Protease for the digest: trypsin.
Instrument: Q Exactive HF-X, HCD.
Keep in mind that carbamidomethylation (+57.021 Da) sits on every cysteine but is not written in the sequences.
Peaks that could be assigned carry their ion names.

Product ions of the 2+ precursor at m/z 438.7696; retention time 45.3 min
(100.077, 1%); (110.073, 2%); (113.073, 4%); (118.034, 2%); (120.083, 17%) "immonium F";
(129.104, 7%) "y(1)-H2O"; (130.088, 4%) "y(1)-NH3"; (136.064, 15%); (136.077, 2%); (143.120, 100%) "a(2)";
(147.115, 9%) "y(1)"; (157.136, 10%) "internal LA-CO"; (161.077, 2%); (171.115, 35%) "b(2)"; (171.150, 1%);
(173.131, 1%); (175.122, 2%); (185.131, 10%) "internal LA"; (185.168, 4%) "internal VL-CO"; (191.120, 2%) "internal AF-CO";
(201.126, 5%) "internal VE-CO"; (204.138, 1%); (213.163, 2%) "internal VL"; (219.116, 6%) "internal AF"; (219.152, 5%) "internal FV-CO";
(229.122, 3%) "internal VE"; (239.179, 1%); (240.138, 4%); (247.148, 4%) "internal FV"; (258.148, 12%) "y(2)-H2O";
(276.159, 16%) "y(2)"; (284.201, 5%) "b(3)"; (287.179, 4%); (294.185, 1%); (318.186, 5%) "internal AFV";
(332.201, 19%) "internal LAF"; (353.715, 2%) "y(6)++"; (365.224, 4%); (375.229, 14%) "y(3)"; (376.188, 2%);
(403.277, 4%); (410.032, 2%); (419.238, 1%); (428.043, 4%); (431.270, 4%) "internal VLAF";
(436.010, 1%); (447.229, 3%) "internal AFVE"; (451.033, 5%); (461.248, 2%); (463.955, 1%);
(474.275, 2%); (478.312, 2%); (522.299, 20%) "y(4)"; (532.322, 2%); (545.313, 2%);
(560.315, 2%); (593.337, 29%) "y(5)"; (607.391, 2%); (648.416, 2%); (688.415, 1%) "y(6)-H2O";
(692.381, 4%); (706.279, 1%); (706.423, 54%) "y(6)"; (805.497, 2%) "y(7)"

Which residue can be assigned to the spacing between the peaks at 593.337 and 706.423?
Difference 113.086, in line with leucine or isoleucine (L/I) (residue mass 113.084).

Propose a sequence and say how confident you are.
AVLAFVEK 99%

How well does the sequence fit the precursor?
Calculation gives m/z 438.7631, hence an error of +14.8 ppm.

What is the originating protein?
P-type Ca(2+) transporter (RAK27_13130, A0AAW9K151, Carnobacterium maltaromaticum), residues 407 to 414.

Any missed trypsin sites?
None present.

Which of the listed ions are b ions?
b2 and b3.